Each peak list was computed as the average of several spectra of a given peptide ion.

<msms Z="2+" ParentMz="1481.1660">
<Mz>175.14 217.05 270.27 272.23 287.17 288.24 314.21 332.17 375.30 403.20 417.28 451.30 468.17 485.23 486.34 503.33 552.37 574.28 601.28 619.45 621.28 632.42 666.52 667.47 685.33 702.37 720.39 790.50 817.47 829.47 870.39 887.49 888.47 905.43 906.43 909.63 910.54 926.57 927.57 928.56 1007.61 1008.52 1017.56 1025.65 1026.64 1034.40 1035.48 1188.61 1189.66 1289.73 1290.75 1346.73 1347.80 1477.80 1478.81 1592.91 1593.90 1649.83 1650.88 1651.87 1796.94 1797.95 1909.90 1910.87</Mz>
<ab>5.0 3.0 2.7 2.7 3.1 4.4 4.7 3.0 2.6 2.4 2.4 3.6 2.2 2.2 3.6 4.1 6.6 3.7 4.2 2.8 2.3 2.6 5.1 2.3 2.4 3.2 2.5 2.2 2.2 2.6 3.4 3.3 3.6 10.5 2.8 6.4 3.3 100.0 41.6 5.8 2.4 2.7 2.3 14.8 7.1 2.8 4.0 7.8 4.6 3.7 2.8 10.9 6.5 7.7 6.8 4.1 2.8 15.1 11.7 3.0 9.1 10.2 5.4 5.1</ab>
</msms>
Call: DSEASETNAFLFGDMGTYVPYNTYIR, probability 99%
PTMs: none | Formula: C132H189N31O45S | Monoisotopic mass: 2960.3175 Da | Share of listed intensity explained: 84% | Order taken from the database: D1-E3, S5-T7, N8-A9, I25-R26
Peak assignments: 270.27 -> y2-H2O | 288.24 -> y2 | 314.21 -> b3-H2O | 332.17 -> b3 | 375.30 -> a4 | 403.20 -> b4 | 451.30 -> y3 | 552.37 -> y4 | 601.28 -> b6-H2O | 666.52 -> y5 | 667.47 -> y5 M+1 | 702.37 -> b7-H2O | 720.39 -> b7 | 817.47 -> b8-NH3 | 829.47 -> y6 | 887.49 -> b9-H2O | 888.47 -> b9-NH3 | 905.43 -> b9 | 906.43 -> b9 M+1 | 926.57 -> y7 | 927.57 -> y7 M+1 | 1007.61 -> y8-H2O | 1008.52 -> y8-NH3 | 1025.65 -> y8 | 1026.64 -> y8 M+1 | 1034.40 -> b10-H2O | 1035.48 -> b10-NH3 | 1188.61 -> y9 | 1189.66 -> y9 M+1 | 1289.73 -> y10 | 1290.75 -> y10 M+1 | 1346.73 -> y11 | 1347.80 -> y11 M+1 | 1477.80 -> y12 | 1478.81 -> y12 M+1 | 1592.91 -> y13 | 1593.90 -> y13 M+1 | 1649.83 -> y14 | 1650.88 -> y14 M+1 | 1796.94 -> y15 | 1797.95 -> y15 M+1 | 1909.90 -> y16 | 1910.87 -> y16 M+1

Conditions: The sample analysed here came from Zea mays. Ion dissociation was performed by HCD. Low-resolution MS/MS; allow 0.5 m/z on fragment masses.